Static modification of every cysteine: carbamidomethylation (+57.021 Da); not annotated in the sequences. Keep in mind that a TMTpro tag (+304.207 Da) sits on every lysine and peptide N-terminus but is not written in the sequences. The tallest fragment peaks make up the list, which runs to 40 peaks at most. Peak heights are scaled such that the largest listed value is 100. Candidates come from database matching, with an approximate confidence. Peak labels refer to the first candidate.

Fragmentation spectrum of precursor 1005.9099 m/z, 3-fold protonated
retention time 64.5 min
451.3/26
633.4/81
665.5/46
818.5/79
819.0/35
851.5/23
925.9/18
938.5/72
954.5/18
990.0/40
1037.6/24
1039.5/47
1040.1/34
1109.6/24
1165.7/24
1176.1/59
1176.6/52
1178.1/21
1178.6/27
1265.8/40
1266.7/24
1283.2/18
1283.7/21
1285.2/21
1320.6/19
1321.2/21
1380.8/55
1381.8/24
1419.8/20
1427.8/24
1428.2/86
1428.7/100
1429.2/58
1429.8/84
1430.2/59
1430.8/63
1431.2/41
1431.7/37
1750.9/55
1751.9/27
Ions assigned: [(451.3, "y(1)+ +K"), (665.5, "y(3)+ +LT"), (851.5, "y(5)+ +AD"), (938.5, "y(6)+ +S"), (1037.6, "y(7)+ +V"), (1165.7, "y(9)+ +GA"), (1266.7, "y(10)+ +T"), (1380.8, "y(11)+ +N"), (1750.9, "y(15)+"), (1178.6, "y(18)++ +TAK"), (1285.2, "y(20)++ +TI"), (1321.2, "y(21)++ +A"), (1265.8, "b(7)+"), (818.5, "b(11)++"), (925.9, "b(13)++ +NT"), (954.5, "b(14)++ +G"), (990.0, "b(15)++ +A"), (1039.5, "b(16)++ +V"), (1176.1, "b(19)++ +SAD"), (1283.7, "b(21)++ +LT"), (1109.6, "b(18)-H2O++"), (633.4, "b(7)++ or a(4)+"), (1381.8, "y(11)+ 13C"), (1751.9, "y(15)+ 13C")]
Peptide: AATITAKPTGDNTGAVSADLTK, confident, 99%
PTMs: only the fixed ones | Intensity explained: 54% | Backbone bonds with an ion: 13 of 21 | From protein: RND multidrug efflux transporter, Acriflavin resistance protein (KY5_2148c, A0A291Q6M6) | Residues: 806-827 | Organism: Streptomyces formicae | Precursor neutral mass: 3014.708 Da

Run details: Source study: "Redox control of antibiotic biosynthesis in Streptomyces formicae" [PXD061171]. Organism: Streptomyces formicae. The sample: material: whole-cell biomass; medium: SFM agar; time: 5 days growth. The protein sample was treated with trypsin for digestion. The spectra come from Orbitrap Eclipse, and fragmentation was by CID. MS2 resolution: low (0.5 m/z tolerance).